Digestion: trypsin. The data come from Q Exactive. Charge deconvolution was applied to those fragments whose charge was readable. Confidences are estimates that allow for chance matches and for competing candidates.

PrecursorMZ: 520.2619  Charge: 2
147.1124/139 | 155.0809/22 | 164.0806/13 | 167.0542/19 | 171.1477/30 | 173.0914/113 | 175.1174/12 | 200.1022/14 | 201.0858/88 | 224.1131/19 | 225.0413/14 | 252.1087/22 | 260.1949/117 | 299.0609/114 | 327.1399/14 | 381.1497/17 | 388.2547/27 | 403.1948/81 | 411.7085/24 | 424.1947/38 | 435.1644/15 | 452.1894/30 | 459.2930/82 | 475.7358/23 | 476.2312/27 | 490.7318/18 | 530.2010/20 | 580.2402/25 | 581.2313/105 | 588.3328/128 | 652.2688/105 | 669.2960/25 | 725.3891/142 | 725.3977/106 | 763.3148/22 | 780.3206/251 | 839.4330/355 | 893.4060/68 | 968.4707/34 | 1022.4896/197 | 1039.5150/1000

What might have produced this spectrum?
AENHEAQLK [very strong, 99%]

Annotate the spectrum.
147.1124 y1, 173.0914 a2, 200.1022 int. AQ, 201.0858 b2, 224.1131 int. NH-CO, 252.1087 int. NH, 260.1949 y2, 381.1497 int. ENH, 388.2547 y3, 411.7085 y7-NH3++, 424.1947 a4, 435.1644 b4-NH3, 452.1894 b4, 459.2930 y4, 475.7358 y8-H2O++, 476.2312 y8-NH3++, 581.2313 b5, 588.3328 y5, 652.2688 b6, 725.3977 y6, 763.3148 b7-NH3, 780.3206 b7, 839.4330 y7, 893.4060 b8, 968.4707 y8, 1039.5150 precursor

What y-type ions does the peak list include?
y1, y2, y3, y4, y5, y6, y7 and y8.